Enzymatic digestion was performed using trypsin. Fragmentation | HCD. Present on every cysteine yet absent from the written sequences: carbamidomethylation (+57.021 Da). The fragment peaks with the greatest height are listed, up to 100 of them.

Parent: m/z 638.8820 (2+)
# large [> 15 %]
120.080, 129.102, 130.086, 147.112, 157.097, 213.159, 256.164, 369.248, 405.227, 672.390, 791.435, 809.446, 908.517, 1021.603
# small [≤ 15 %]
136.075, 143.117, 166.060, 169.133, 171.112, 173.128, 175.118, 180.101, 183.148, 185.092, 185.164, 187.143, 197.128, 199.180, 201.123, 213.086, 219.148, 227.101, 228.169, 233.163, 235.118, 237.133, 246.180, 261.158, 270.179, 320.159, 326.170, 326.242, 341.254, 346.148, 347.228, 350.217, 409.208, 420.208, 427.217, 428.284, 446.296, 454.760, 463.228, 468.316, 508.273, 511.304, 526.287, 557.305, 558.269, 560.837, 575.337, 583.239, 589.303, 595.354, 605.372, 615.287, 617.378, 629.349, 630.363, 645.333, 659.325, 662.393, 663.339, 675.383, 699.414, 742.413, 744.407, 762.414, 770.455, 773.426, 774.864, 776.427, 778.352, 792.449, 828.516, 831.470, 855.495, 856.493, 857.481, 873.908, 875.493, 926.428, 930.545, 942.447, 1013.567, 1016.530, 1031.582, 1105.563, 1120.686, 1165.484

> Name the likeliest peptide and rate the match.
[Carbamyl]-LVIVHPEVTVK (99%)

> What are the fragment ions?
147.112 [y1]; 246.180 [y2]; 347.228 [y3]; 446.296 [y4]; 575.337 [y5]; 672.390 [y6]; 809.446 [y7]; 405.227 [y7++]; 908.517 [y8]; 454.760 [y8++]; 1021.603 [y9]; 511.304 [y9++]; 560.837 [y10++]; 157.097 [b1]; 256.164 [b2]; 369.248 [b3]; 468.316 [b4]; 605.372 [b5]; 831.470 [b7]; 930.545 [b8]; 1031.582 [b9]; 130.086 [y1-NH3]; 428.284 [y4-H2O]; 791.435 [y7-H2O]; 1013.567 [b9-H2O]; 129.102 [a1]; 228.169 [a2]; 341.254 [a3]; 630.363 [precursor-NH3++]; 173.128 [int. VT-CO]; 185.164 [int. VI-CO]; 201.123 [int. VT]; 213.159 [int. VI]; 227.101 [int. PE]; 235.118 [int. HP]; 237.133 [int. VH]; 326.170 [int. PEV]; 350.217 [int. IVH]; 427.217 [int. PEVT]; 463.228 [int. VHPE]; 526.287 [int. PEVTV]

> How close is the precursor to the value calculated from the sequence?
Error -4.4 ppm vs. calculated m/z 638.8848.

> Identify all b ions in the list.
b1, b2, b3, b4, b5, b7, b8 and b9.

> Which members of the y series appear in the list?
y1, y2, y3, y4, y5, y6, y7, y8, y9 and y10.

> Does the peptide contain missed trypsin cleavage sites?
No site was missed.